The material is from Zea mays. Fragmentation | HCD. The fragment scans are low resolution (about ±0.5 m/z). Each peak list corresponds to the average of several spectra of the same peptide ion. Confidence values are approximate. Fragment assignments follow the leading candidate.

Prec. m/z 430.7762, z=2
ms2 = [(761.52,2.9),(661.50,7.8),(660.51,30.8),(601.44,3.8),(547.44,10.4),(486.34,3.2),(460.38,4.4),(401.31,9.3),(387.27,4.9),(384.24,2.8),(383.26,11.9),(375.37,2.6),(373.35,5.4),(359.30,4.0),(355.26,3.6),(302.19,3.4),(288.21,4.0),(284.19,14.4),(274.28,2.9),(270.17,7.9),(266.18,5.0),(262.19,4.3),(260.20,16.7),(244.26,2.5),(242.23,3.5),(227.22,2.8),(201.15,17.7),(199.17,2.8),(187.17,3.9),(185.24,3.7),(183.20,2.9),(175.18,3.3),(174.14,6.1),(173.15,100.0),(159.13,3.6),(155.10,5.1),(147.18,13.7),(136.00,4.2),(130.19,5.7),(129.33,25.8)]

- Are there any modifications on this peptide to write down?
  No modification to report.

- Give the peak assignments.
  147.18,y1 +K
260.20,y2 +I
359.30,y3 +V
460.38,y4 +T
547.44,y5 +S
274.28,y5^2+
660.51,y6 +L
201.15,b2 +TV
401.31,b4 +LS
601.44,b6 +TV
242.23,y2-H2O
183.20,b2-H2O
383.26,b4-H2O
173.15,a2
373.35,a4
384.24,b4-H2O M+1
661.50,y6 M+1

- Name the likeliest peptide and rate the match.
  TVLSTVIK
Match probability: 99%
Other contenders: nothing close

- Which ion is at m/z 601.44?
  Assignment for m/z 601.44: b6, i.e. the first 6 residues (TVLSTV), charge 1+.

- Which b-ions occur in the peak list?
  b2, b4 and b6.